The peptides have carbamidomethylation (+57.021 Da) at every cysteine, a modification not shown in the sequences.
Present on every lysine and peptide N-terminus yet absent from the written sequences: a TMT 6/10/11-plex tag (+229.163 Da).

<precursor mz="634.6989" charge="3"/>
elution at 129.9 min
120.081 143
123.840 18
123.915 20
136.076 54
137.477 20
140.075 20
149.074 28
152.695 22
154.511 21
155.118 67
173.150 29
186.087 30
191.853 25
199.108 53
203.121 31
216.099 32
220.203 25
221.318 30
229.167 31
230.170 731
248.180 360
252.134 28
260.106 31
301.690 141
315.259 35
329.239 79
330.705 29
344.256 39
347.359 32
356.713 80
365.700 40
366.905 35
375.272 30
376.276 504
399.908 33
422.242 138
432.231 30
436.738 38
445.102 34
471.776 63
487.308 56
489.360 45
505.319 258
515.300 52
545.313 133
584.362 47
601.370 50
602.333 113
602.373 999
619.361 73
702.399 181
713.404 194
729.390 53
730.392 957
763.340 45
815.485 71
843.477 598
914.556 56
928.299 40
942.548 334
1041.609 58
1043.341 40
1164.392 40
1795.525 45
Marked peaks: y1 376.28 | y2 505.32 | y3 602.37 | y3++ 301.69 | b1 329.24 | b3 545.31 | b4 602.33 | b5 730.39 | b6 843.48 | b7 942.55 | b8 1041.61 | y2-H2O 487.31 | y3-H2O 584.36 | y4-NH3 713.40 | y4-H2O++ 356.71 | y6-H2O++ 471.78 | a5 702.40 | a6 815.49 | a7 914.56 | int. GQ 186.09 | int. MQ 260.11 | cleaved tag 230.17
Suggested sequence: VSQ[Deamidated]GQLVVMQPEK, probability 0.98
Modified residues: deamidation on Q3
Chemical formula: C78[13C]8H146N18[15N]2O25S
Calculated mass: 1901.0698 Da
Precursor mass error: +2.7 ppm
Share of listed intensity explained: 74%
Backbone bonds with an ion: 10 of 12
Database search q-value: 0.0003
Observed mass: 1901.075 Da
Order not fixed by the main ion series: S2-Q3, M9-Q10

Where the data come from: Material from Homo sapiens was analysed. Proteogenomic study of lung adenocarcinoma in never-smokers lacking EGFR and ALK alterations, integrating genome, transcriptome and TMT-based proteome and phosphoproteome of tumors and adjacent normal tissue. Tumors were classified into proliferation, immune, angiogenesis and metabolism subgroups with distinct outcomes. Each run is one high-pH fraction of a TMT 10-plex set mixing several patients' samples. Sample conditions: material: lung tissue; clinical group: never-smoker lung adenocarcinoma without EGFR or ALK alteration; extract: tryptic peptides, high-pH reversed-phase fraction, global proteome; fraction: 12. Protein digestion was performed with trypsin. The mass spectrometer used was Q Exactive, with HCD as the fragmentation method.